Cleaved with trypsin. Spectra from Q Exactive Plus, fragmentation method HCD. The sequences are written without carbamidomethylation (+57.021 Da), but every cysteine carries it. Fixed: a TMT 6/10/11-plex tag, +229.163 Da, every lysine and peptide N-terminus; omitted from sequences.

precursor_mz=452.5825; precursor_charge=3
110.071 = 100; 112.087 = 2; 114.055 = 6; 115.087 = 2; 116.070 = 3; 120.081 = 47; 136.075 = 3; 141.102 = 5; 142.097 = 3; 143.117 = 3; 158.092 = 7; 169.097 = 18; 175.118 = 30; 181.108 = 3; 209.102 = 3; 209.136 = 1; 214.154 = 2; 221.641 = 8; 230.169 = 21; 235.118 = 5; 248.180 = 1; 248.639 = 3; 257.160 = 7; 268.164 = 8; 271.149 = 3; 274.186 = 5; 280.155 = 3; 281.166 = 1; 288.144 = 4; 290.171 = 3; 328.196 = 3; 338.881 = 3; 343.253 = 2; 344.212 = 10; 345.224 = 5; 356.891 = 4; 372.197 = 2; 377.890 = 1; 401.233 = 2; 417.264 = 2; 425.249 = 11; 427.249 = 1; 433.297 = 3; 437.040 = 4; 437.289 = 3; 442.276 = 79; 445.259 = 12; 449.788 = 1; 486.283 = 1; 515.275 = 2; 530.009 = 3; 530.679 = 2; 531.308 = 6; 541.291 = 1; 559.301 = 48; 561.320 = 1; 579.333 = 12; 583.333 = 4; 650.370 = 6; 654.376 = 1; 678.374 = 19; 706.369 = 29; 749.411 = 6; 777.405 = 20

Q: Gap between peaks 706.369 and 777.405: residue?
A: It works out to 71.036, which fits alanine (A) (residue mass 71.037).

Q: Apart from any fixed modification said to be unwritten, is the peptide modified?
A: No, there is none to report.

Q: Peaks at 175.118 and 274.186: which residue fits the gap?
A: A gap of 99.068 fits valine (V), residue mass 99.068.

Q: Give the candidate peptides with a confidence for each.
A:
1) NTNFAHPAVR - 99%

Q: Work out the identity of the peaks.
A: y1 175.12, y2 274.19, y3 345.22, y4 442.28, y4^2 221.64, y5 579.33, y5^2 290.17, y6 650.37, b1 344.21, b2 445.26, b3 559.30, b4 706.37, b5 777.41, y1-NH3 158.09, y2-NH3 257.16, y3-NH3 328.20, y4-NH3 425.25, b2-H2O 427.25, b3-H2O 541.29, a2 417.26, a3 531.31, a5 749.41, prec^2 678.37, internal-PA-CO 141.10, internal-PA 169.10, internal-AH-CO 181.11, internal-AH 209.10, internal-HP 235.12, internal-PAV 268.16, imm. H 110.07, imm. R-NH3 112.09, imm. F 120.08, tag ion 230.17